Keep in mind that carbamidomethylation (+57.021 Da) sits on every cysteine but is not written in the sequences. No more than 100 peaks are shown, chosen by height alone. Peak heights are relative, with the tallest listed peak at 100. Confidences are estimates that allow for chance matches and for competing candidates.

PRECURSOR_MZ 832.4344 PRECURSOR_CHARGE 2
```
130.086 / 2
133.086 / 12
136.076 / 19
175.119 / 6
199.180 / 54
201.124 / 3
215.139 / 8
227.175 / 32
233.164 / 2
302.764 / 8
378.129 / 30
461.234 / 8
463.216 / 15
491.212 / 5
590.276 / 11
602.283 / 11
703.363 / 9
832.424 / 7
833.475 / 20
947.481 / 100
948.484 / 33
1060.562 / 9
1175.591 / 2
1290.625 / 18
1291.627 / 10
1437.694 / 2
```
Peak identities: 461.234 = y4, 590.276 = y5, 703.363 = y6, 947.481 = y8, 1060.562 = y9, 1175.591 = y10, 1290.625 = y11, 1437.694 = y12, 227.175 = b2, 130.086 = y1-NH3, 199.180 = a2, 378.129 = int. FDD, 491.212 = int. LFDD, 602.283 = int. PFLED, 948.484 = y8 iso1, 1291.627 = y11 iso1
Top hit: LLFDDIPFLEDAQK
Est. probability: 99%
Modified residues: none
Precursor mass error: +2.3 ppm
Residues whose order the peaks leave open: P7-F8, D11-K14

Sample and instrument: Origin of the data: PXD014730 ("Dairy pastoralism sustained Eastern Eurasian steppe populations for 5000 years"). Sample conditions: organism: Homo sapiens (ancient); material: dental calculus; extract: demineralized, SP3 protein extraction. Proteins were cut into peptides with trypsin. Instrument | Q Exactive.